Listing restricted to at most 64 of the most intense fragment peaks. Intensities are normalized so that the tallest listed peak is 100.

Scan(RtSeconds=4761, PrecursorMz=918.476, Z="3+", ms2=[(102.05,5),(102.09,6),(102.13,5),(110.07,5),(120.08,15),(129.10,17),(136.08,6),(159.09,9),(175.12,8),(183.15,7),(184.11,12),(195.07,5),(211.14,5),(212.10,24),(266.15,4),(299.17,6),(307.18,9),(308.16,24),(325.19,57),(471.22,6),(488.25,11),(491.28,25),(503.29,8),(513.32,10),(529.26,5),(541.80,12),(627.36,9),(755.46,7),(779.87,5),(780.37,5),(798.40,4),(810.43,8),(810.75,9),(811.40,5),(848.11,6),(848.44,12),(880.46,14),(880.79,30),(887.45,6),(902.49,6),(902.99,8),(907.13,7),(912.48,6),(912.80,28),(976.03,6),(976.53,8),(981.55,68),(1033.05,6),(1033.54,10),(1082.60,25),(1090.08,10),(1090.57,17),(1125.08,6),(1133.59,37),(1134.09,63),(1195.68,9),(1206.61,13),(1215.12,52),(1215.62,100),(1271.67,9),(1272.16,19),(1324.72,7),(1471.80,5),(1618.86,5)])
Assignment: NPIYSNNFGKFFEITPEKNPQLR
Probability: 99%
Formula: C127H189N33O36
Intensity explained: 85%
Cleavages seen: 17 of 22
Measured neutral mass: 2752.406 Da
Fragment matches:
ion	m/z
immonium E	102.05
immonium F	120.08
immonium Y	136.08
y1	175.12
int PI-CO	183.15
a2	184.11
b2-NH3	195.07
int PI	211.14
b2	212.10
b3-H2O	307.18
b3-NH3	308.16
b3	325.19
b4-NH3	471.22
b4	488.25
y8++	491.28
y4	513.32
y9++	541.80
y5	627.36
y6	755.46
b13++	779.87
b13++ isotope	780.37
y21+++	848.11
y21+++ isotope	848.44
y22+++	880.46
y22+++ isotope	880.79
y15++	902.49
y15++ isotope	902.99
prec-H2O+++	912.48
prec-NH3+++	912.80
y16++	976.03
y16++ isotope	976.53
y8	981.55
y17++	1033.05
y9	1082.60
y19-NH3++	1125.08
y19++	1133.59
y19++ isotope	1134.09
y10	1195.68
y20-NH3++	1206.61
y20++	1215.12
y20++ isotope	1215.62
y21++	1271.67
y21++ isotope	1272.16
y11	1324.72
y12	1471.80
y13	1618.86

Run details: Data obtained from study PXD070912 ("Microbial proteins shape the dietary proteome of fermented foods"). Conditions of this sample: material: tempeh; extract: SDS lysate, S-Trap tryptic peptides. Peptides were generated by digestion with trypsin. Instrument: Orbitrap Exploris 480, HCD.